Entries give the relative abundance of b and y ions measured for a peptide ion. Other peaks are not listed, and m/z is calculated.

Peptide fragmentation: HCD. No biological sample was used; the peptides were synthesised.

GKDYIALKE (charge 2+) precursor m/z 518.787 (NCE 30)
148.060 28 y1
186.124 83 b2
276.155 100 y2
301.151 42 b3
389.239 34 y3
445.261 4 b8++
460.277 55 y4
464.214 33 b4
490.277 13 y8++
573.361 33 y5
577.298 33 b5
648.335 41 b6
736.424 35 y6
761.419 64 b7
851.451 97 y7
889.514 7 b8

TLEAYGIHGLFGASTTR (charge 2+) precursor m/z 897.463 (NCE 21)
175.119 5 y1
215.139 9 b2
344.182 8 b3
377.214 3 y3
415.219 17 b4
464.246 11 y4
523.773 8 y10++
535.283 4 y5
578.282 10 b5
592.305 21 y6
608.825 16 y12++
635.304 17 b6
690.357 37 y13++
725.875 54 y14++
739.373 28 y7
748.388 25 b7
790.397 54 y15++
846.939 5 y16++
852.457 13 y8
885.446 58 b8
909.479 79 y9
942.468 9 b9
1046.538 100 y10
1055.552 20 b10
1159.622 12 y11
1202.620 15 b11
1216.643 52 y12
1259.642 5 b12
1330.679 8 b13
1379.707 16 y13
1417.711 3 b14
1450.744 6 y14
1579.786 5 y15
1619.806 4 b16

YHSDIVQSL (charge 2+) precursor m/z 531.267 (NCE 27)
110.071 3 imm. H
132.102 63 y1
219.134 96 y2
301.130 27 b2
347.193 13 y3
358.174 7 b6++
388.162 5 b3
422.203 6 b7++
446.261 2 y4
465.719 4 b8++
503.188 21 b4
616.273 93 b5
715.341 100 b6
843.400 65 b7

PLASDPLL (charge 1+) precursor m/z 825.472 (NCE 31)
211.144 65 b2
282.181 32 b3
342.239 45 y3
369.213 11 b4
457.266 7 y4
484.240 100 b5
581.293 5 b6
694.377 10 b7

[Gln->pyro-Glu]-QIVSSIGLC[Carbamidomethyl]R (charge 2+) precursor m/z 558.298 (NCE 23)
175.119 5 y1
309.673 4 y5++
324.192 35 b3
335.150 18 y2
353.189 2 y6++
396.705 13 y7++
411.224 21 b4
446.239 13 y8++
448.234 9 y3
498.256 4 b5
505.255 100 y4
611.340 2 b6
618.339 29 y5
668.361 8 b7
705.371 29 y6
781.445 1 b8
792.403 42 y7
891.472 1 y8

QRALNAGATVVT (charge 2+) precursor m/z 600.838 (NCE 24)
120.066 8 y1
219.134 70 y2
318.202 5 y3
356.204 5 b3
391.717 14 b8++
419.250 8 y4
442.241 100 b9++
491.775 84 b10++
541.309 57 b11++
583.331 11 b5
654.368 8 b6
711.390 5 b7
782.427 22 b8
883.474 41 b9
982.543 92 b10
1081.611 5 b11

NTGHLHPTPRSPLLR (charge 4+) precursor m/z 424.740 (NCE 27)
175.119 5 y1
216.098 6 b2
330.664 2 b6++
346.214 50 y9+++
391.900 4 y10+++
419.767 38 y7++
429.595 5 y11+++
470.290 12 y8++
475.281 25 y12+++
494.288 60 y13+++
498.340 1 y4
518.817 100 y9++
523.262 1 b5
527.971 38 y14+++
585.372 1 y5
587.346 44 y10++
643.888 28 y11++
660.321 3 b6
712.418 1 y12++

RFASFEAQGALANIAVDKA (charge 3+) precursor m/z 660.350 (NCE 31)
218.150 22 y2
305.161 3 b5++
333.177 35 y3
369.682 17 b6++
375.214 7 b3
405.201 27 b7++
432.245 30 y4
457.769 4 y9++
462.246 16 b4
493.287 2 y10++
497.741 85 b9++
503.282 47 y5
533.259 28 b10++
589.801 12 b11++
609.314 36 b5
616.366 15 y6
625.320 9 b12++
682.341 8 b13++
730.409 37 y7
738.357 100 b6
738.883 20 b14++
759.402 2 y15++
774.402 3 b15++
801.446 69 y8
809.394 53 b7
914.531 44 y9
937.453 23 b8
985.568 12 y10
994.474 21 b9
1042.589 47 y11
1065.511 44 b10
1170.648 5 y12
1178.595 5 b11
1249.632 4 b12
1363.675 4 b13

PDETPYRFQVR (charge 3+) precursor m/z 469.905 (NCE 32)
175.119 14 y1
213.087 12 b2
342.130 3 b3
402.246 1 y3
443.177 2 b4
483.269 19 y7++
533.793 25 y8++
549.314 5 y4
598.315 50 y9++
655.828 100 y10++

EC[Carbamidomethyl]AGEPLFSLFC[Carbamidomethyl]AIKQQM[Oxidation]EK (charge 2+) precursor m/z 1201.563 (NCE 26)
276.155 2 y2
290.081 7 b2
423.191 3 y3
547.182 19 b5
551.249 9 y4
679.308 13 y5
757.319 9 b7
807.403 24 y6
823.407 4 y13++
904.387 17 b8
920.487 3 y7
928.476 100 y15++
992.997 4 y16++
1021.508 17 y17++
1057.026 12 y18++
1104.503 4 b10
1128.510 4 b19++
1137.042 3 y19++
1151.555 11 y9
1251.571 3 b11
1298.623 12 y10
1411.707 8 y11
1498.739 13 y12
1645.808 3 y13

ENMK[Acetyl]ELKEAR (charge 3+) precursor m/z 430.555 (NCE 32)
175.119 15 y1
244.093 5 b2
246.156 52 y2
252.150 14 y4++
308.692 18 y5++
373.214 11 y6++
375.199 62 y3
458.267 100 y7++
503.294 37 y4
523.787 47 y8++
580.808 7 y9++
616.378 35 y5
745.420 42 y6
915.526 11 y7

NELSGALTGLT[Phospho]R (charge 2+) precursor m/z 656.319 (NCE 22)
175.119 3 y1
244.093 66 b2
356.133 4 y2
357.177 56 b3
444.209 26 b4
478.234 1 y9++
501.230 2 b5
526.238 22 y4
534.776 17 y10++
572.267 12 b6
599.297 3 y11++
627.286 36 y5
685.352 11 b7
740.370 29 y6
786.399 10 b8
811.407 11 y7
868.429 49 y8
955.461 100 y9
1068.545 55 y10